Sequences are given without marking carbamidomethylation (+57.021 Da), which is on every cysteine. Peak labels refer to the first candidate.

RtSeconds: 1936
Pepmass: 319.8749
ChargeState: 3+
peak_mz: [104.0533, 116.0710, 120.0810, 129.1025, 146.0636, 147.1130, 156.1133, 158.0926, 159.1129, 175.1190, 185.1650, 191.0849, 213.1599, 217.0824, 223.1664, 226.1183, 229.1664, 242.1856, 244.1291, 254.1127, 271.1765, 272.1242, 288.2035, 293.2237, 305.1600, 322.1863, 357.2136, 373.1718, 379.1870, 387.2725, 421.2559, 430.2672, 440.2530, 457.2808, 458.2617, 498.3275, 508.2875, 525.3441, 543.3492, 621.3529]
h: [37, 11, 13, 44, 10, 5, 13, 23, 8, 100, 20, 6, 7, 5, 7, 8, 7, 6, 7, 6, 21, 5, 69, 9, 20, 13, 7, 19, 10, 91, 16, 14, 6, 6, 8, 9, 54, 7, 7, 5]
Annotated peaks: 175.12 is y1 +R, 288.20 is y2 +I, 244.13 is b2 +KD, 357.21 is b3 +I, 458.26 is b4 +T, 158.09 is y1-NH3, 271.18 is y2-NH3, 226.12 is b2-H2O, 440.25 is b4-H2O, 430.27 is a4
Proposed sequence: KDITVIIR, tentative, 55% / LKDTIVLR, speculative, 30%
More than one peptide fits the precursor and some of the fragments.
Neutral mass: 956.603 Da

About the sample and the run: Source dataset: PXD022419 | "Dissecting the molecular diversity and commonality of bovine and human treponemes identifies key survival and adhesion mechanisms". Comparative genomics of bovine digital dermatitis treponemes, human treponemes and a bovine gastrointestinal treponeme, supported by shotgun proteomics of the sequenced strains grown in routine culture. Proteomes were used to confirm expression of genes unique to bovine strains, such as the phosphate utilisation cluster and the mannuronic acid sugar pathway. Experimental condition: material: cell pellet. Proteolysis was carried out with trypsin. Instrument: Q Exactive.